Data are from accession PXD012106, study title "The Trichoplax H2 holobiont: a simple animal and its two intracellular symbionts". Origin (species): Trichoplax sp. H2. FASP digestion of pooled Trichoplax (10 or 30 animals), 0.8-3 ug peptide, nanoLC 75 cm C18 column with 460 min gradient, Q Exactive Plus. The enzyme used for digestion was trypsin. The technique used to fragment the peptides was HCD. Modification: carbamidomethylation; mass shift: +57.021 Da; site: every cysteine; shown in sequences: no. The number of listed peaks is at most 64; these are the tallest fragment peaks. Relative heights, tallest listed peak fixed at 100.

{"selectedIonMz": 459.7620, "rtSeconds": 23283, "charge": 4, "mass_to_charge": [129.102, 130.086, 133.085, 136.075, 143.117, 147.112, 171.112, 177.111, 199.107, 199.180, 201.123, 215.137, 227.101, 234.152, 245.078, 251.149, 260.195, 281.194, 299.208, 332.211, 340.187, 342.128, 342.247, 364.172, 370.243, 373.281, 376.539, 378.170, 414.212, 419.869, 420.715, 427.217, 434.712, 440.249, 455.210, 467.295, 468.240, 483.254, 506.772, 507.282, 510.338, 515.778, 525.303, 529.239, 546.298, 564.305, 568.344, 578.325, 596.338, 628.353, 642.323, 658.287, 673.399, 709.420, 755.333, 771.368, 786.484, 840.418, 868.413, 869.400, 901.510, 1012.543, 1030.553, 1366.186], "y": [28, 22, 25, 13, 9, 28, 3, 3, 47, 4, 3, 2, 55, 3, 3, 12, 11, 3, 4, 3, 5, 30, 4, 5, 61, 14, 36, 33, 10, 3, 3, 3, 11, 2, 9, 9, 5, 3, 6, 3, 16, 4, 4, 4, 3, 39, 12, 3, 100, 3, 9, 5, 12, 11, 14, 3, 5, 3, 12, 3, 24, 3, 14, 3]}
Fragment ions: 596.34 = b(6); 370.24 = b(4); 227.10 = int. PE; 199.11 = int. PE-CO; 564.31 = y(9)^2; 376.54 = y(9)^3; 342.13 = int. PED; 129.10 = y(1)-H2O; 147.11 = y(1); 901.51 = y(7); 130.09 = y(1)-NH3; 510.34 = y(4); 1030.55 = y(8); 373.28 = y(3); 755.33 = int. PEDLYH; 136.08 = Imm-Y; 673.40 = y(5); 251.15 = int. HL; 568.34 = a(6); 260.20 = y(2); 709.42 = b(7); 414.21 = int. LYH; 143.12 = int. GL-CO; 467.30 = b(5); 455.21 = int. IPED; 506.77 = y(8)-H2O^2; 786.48 = y(6); 340.19 = int. PEI; 299.21 = b(3); 515.78 = y(8)^2; 529.24 = int. DLYH; 342.25 = a(4); 177.11 = b(4)-NH3^2; 578.33 = b(6)-H2O; 1012.54 = y(8)-H2O; 234.15 = b(5)^2; 245.08 = int. ED; 171.11 = int. GL; 281.19 = b(3)-H2O
Proposed sequence: KGLAPEIPEDLYHLIK (prob. 99%)
PTMs: none
Molecular formula: C86H138N20O24
Theoretical neutral mass: 1835.0193 Da
Precursor mass error: -0.2 ppm
Intensity explained: 82%
Backbone bonds with an ion: 13 of 15
Protein: Small ribosomal subunit protein uS15 (TRIADDRAFT_36727, B3SBL0)
Residues the ladder does not order: K1-L3